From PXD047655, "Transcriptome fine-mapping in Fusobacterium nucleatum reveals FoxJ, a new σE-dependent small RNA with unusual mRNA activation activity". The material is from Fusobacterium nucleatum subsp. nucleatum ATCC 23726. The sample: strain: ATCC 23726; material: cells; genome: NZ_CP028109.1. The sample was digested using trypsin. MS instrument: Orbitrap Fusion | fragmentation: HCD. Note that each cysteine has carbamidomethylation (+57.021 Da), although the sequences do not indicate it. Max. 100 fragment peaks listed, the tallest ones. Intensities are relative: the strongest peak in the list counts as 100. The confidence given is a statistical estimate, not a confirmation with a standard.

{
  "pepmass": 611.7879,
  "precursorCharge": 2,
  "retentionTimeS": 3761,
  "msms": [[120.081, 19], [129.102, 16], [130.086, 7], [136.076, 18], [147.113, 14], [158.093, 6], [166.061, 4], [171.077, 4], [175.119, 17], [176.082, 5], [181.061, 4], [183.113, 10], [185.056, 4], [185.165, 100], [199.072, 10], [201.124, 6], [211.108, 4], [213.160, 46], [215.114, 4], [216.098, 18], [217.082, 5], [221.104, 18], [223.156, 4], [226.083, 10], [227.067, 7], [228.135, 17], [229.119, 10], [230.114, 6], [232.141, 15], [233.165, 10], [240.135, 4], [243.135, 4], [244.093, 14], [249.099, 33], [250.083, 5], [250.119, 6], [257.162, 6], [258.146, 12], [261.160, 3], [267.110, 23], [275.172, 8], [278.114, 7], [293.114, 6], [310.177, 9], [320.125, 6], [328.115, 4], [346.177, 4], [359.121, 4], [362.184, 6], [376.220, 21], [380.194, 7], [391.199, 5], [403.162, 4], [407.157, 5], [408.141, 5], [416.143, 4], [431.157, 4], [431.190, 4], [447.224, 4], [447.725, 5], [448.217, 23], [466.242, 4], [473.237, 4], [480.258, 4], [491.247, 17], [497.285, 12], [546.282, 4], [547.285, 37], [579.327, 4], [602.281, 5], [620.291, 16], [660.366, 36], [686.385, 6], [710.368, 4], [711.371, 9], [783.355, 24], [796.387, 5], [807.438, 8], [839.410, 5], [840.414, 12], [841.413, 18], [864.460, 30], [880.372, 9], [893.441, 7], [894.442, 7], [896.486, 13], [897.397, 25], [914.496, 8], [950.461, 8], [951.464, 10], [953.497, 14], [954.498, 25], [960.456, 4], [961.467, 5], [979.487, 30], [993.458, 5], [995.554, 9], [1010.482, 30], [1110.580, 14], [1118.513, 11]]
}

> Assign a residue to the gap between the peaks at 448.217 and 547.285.
Subtraction gives 99.068, which matches the residue mass of valine (V) (99.068).

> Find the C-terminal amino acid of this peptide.
Arginine [R].

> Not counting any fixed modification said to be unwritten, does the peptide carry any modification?
No modifications to list.

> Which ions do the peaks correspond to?
y1 +R at 175.119, y2 +G at 232.141, y4 +SE at 448.217, y5 +V at 547.285, y6 +I at 660.366, y7 +F at 807.438, y8 +G at 864.460, y9 +D at 979.487, b2 +NE at 244.093, b3 +D at 359.121, b4 +G at 416.143, y1-NH3 at 158.093, y2-NH3 at 215.114, y4-NH3 at 431.190, b2-H2O at 226.083, b2-NH3 at 227.067, a2 at 216.098, int. DGF at 320.125, immonium F at 120.081

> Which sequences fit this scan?
1. NEDGFIVSEGR [0.99]
Probably co-isolated: LVLNYEDTQK, charge 2, m/z 611.82; its peaks: y1 at 147.113, b2 at 213.160, y2 at 275.172, y3 at 376.220, y4 at 491.247, y5 at 620.291, y6 at 783.355, y7 at 897.397, y8 at 1010.482